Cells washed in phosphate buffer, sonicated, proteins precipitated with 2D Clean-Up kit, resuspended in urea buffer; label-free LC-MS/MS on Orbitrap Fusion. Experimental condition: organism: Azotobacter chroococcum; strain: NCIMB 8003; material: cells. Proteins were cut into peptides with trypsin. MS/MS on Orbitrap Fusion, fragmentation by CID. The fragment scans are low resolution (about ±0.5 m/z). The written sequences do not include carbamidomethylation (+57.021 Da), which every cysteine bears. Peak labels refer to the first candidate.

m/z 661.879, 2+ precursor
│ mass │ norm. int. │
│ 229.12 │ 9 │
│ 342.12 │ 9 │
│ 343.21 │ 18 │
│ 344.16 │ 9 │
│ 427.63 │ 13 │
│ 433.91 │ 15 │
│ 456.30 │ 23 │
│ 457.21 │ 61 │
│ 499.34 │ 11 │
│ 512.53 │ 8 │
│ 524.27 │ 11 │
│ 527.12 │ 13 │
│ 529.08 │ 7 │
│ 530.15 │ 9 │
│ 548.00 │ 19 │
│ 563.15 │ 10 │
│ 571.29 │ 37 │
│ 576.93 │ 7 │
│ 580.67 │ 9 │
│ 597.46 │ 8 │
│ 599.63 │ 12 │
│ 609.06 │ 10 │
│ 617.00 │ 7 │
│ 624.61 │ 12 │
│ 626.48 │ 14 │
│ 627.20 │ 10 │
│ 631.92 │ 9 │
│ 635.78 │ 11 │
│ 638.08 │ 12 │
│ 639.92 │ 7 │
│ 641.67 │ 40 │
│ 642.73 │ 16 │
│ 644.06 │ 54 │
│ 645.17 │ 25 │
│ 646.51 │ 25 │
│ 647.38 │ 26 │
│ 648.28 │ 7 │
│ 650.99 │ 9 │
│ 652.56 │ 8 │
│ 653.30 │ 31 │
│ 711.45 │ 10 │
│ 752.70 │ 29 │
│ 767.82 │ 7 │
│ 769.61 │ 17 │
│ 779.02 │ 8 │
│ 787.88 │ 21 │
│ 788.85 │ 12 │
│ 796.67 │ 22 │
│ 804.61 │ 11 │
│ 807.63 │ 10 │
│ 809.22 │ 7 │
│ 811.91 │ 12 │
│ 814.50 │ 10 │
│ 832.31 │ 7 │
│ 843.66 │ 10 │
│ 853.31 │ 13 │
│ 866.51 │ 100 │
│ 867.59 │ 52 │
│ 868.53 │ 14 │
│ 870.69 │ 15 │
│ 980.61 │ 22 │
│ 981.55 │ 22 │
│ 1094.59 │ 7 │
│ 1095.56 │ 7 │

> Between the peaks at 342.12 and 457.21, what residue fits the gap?
The spacing of 115.09 matches aspartate (D), whose residue mass is 115.03.

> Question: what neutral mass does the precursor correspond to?
1321.743 Da, from (m/z − 1.00728) × 2.

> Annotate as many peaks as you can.
- 343.21: y3
- 456.30: y4
- 571.29: y5
- 769.61: y7
- 866.51: y8
- 433.91: y8++
- 981.55: y9
- 1094.59: y10
- 548.00: y10++
- 229.12: b2
- 342.12: b3
- 457.21: b4
- 980.61: b9
- 867.59: y8 isotope

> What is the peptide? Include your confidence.
IDLDPVVDIPAR
Reliability: 99%
Could also be: none

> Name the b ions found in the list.
b2, b3, b4 and b9.

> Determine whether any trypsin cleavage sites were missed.
No.

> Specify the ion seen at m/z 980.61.
The annotation at m/z 980.61 is b9, which stands for the first 9 residues (IDLDPVVDI), charge 1+.